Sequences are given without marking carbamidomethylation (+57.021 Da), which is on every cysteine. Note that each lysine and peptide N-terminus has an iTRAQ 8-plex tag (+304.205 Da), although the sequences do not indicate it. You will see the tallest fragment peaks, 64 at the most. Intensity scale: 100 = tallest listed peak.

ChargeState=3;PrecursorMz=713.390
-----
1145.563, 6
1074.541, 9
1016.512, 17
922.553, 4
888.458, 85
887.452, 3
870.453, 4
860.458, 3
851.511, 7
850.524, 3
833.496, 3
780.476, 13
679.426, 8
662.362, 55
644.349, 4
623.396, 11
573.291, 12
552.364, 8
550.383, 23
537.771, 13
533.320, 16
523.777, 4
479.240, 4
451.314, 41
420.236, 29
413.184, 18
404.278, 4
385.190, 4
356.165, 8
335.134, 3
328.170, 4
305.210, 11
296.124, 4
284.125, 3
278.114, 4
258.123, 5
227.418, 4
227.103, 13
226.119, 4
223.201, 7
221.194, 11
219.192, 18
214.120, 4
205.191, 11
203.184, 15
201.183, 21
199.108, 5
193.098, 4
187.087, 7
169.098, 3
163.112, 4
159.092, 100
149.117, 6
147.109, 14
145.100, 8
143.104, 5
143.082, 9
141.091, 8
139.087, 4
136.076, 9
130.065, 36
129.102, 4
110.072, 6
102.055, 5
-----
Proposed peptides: {"N[Deamidated]LEPEWAAAATEVK": "99%"}
Molecular formula: C82[13C]14H152N22[15N]2O30; Monoisotopic mass: 2137.1517 Da; Explained intensity: 58%; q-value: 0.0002; Observed mass: 2137.148 Da
Matched peaks: Imm-W at 159.092, b5 at 888.458, b3 at 662.362, y1 at 451.314, b1 at 420.236, y2 at 550.383, b2 at 533.320, int(EP) at 227.103, y4 at 780.476, intact tag at 305.210, int(AA) at 143.082, b6 at 1074.541, y3 at 679.426, y5 at 851.511, b7 at 1145.563, int(WA) at 258.123, Imm-E at 102.055, int(EP-CO) at 199.108, y6 at 922.553, b5-H2O at 870.453, b3-H2O at 644.349, int(AAA) at 214.120, y5-H2O at 833.496, a5 at 860.458

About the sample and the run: The sample is from Capra hircus. The sample: strain: Anhui white goat; material: ovary; itraq mix: prepubertal and pubertal ovaries. The proteins underwent trypsin digestion. The spectra were recorded on Q Exactive HF.